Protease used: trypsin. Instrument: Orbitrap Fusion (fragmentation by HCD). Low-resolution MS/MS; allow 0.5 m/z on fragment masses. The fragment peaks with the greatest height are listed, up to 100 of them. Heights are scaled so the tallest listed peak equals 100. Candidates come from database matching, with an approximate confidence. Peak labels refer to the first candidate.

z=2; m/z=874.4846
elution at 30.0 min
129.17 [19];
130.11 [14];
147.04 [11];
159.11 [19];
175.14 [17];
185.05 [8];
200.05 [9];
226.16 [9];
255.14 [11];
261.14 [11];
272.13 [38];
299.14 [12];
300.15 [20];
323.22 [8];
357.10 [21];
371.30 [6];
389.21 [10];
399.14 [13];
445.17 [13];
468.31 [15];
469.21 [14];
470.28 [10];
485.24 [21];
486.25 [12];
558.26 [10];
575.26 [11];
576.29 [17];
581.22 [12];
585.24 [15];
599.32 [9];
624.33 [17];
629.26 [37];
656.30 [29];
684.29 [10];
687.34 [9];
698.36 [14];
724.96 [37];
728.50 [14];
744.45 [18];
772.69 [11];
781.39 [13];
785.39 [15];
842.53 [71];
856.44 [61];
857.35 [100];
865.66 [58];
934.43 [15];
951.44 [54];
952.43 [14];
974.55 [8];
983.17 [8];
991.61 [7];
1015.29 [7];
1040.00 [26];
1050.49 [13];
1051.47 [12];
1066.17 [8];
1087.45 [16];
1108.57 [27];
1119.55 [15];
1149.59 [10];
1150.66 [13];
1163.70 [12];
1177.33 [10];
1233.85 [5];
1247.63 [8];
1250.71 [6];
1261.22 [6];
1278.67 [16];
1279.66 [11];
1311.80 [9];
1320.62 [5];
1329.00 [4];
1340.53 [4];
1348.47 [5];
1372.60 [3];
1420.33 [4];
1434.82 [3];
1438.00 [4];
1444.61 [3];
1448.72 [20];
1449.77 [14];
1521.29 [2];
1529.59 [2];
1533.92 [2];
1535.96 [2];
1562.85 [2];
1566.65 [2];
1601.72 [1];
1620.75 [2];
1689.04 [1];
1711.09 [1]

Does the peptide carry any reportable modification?
No, nothing to report.

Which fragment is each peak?
prec-H2O++ (865.66), y8 (951.44), a2 (272.13), y13++ (724.96), y5 (629.26), b3 (357.10), y13 (1448.72), b2 (300.15), b13++ (744.45), y11 (1278.67), b8 (934.43), b10 (1119.55), b5 (585.24), y8 isotope (952.43), b6 (698.36), y13 isotope (1449.77), y14++ (781.39), y9 (1050.49), y10 (1163.70), y1 (147.04), y2 (261.14), y11 isotope (1279.66), y12-H2O++ or b12++ (687.34), b9 (991.61), b12 (1372.60), b14 (1601.72)

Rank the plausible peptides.
1. WIGLDLVHGKPRDNK, probability 0.99